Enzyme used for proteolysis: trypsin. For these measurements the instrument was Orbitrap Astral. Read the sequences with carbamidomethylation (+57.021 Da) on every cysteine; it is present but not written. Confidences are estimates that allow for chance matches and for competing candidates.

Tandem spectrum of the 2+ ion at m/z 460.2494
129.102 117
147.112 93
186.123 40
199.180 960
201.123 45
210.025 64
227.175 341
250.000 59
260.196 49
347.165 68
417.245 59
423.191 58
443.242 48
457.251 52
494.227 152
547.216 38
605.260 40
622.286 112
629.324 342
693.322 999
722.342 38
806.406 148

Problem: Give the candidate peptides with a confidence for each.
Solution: LIAQAM(+15.99)EK (99%)

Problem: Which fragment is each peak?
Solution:
129.102 y1-18
147.112 y1
199.180 a2
227.175 b2
347.165 y6^2
423.191 y3
494.227 y4
605.260 y5-17
622.286 y5
629.324 y6-64
693.322 y6
806.406 y7

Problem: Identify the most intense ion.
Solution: m/z 693.322: y6, the last 6 residues (AQAMEK), charge 1+.